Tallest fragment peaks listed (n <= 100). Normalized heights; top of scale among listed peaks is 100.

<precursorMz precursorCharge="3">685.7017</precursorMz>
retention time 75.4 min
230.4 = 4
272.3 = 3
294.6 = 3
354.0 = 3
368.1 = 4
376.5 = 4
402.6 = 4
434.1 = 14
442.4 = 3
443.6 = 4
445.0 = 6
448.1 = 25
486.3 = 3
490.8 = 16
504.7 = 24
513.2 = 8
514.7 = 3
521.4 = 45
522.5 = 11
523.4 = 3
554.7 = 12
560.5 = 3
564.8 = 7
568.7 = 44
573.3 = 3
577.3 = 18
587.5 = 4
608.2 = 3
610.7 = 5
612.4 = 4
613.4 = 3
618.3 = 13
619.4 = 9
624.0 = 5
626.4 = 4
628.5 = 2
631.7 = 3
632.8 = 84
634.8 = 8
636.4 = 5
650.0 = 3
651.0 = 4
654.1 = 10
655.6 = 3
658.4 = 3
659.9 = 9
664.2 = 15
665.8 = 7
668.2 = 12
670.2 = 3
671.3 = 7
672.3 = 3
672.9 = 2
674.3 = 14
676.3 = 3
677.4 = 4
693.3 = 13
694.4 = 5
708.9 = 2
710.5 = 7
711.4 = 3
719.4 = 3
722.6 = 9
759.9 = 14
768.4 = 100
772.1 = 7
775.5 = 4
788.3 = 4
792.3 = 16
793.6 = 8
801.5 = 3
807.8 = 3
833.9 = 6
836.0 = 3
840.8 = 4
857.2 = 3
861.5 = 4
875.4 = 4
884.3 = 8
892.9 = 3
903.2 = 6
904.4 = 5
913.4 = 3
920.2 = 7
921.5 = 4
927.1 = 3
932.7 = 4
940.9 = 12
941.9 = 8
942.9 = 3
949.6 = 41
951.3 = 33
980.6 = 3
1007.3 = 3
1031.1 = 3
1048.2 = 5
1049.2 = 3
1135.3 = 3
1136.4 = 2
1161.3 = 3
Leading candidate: [TMT6plex]-K[TMT6plex]FC[Carbamidomethyl]IQQVGDMTNR (0.99)
Mods: a TMT 6/10/11-plex tag on the N-terminus, a TMT 6/10/11-plex tag on K1 and carbamidomethylation on C3; Theoretical neutral mass: 2054.0807 Da; Error: +1.3 ppm; Intensity explained: 43%; Backbone bonds with an ion: 9 of 12; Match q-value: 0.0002; Source protein: Receptor-type tyrosine-protein phosphatase alpha (PTPRA, P18433); Protein positions: 382-394; Organism: Homo sapiens; Measured neutral mass: 2054.083 Da
Matched peaks: 448.1 = b3^2+ | 504.7 = b4^2+ | 521.4 = y4 | 522.5 = y4 iso1 | 568.7 = b5^2+ | 587.5 = b1 | 618.3 = y5-H2O | 632.8 = b6^2+ | 636.4 = y5 | 693.3 = y6 | 694.4 = y6 iso1 | 768.4 = b9^2+ | 792.3 = y7 | 940.9 = b12^2+

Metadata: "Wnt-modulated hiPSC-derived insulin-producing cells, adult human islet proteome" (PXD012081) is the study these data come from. The sample was prepared from Homo sapiens. Sample details: run type: fraction series; material: hiPSC-derived pancreatic endocrine cells and adult pancreatic islets (mixed in TMT pool); extract: basic pH reversed-phase peptide fraction. Protein cleavage by trypsin. Instrument used: Orbitrap Fusion. Fragmentation used: CID. The fragment scans are low resolution (about ±0.5 m/z).